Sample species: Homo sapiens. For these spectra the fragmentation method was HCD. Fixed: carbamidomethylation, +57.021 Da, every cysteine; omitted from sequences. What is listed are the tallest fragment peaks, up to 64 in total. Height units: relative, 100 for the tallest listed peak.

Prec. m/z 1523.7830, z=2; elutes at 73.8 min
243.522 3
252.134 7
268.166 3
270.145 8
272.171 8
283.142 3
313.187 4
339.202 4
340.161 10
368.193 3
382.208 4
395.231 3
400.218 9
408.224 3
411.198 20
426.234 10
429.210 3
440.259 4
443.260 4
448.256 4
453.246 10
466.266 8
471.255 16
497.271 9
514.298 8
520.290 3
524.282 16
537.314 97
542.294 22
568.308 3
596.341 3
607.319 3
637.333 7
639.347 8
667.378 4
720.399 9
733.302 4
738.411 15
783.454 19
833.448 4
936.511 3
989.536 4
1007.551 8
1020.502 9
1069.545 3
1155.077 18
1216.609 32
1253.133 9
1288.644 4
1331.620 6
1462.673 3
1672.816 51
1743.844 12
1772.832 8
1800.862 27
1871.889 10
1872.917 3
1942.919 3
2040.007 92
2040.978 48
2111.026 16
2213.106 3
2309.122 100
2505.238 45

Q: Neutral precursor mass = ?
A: A neutral mass of 3045.551 Da follows from (m/z − 1.00728) × 2.

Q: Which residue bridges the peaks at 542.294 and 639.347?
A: The observed gap, 97.053, agrees with the residue mass of proline (P), 97.053.

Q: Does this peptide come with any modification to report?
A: No modification to report.

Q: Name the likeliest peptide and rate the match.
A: AAGLSAAPVPTAPAAGAPLMDFGNDFVPPAPR, probability 99%

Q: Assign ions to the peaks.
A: 2309.12 y23, 537.31 y5, 2040.01 y20, 1672.82 y15, 2505.24 y25, 1216.61 y11, 1800.86 y17, 542.29 b7, 783.45 y7, 1155.08 y23^2, 471.26 b6, 2111.03 y21, 524.28 b7-18, 738.41 b9, 1743.84 y16, 453.25 b6-18, 1871.89 y18, 720.40 b9-18, 400.22 b5, 1253.13 y25^2, 1020.50 y20^2, 514.30 a7, 466.27 int PVPTA, 270.15 int PTA, 639.35 b8, 272.17 y2, 1007.55 b12, 252.13 int PTA-18, 1331.62 y12, 339.20 int AAPV, 440.26 y4, 443.26 a6, 989.54 b12-18, 313.19 b4, 1288.64 y26^2, 382.21 b5-18, 1942.92 y19, 1462.67 y13, 268.17 int APV, 520.29 y5-17, 936.51 b11, 368.19 int PAAGA, 1069.55 y10, 395.23 int PVPT

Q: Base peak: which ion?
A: m/z 2309.122 = y23; the last 23 residues (PTAPAAGAPLMDFGNDFVPPAPR), charge 1+.

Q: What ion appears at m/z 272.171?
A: The peak at m/z 272.171 comes from y2, that is, the last 2 residues (PR), charge 1+.

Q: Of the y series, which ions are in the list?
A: y2, y4, y5, y7, y10, y11, y12, y13, y15, y16, y17, y18, y19, y20, y21, y23, y25 and y26.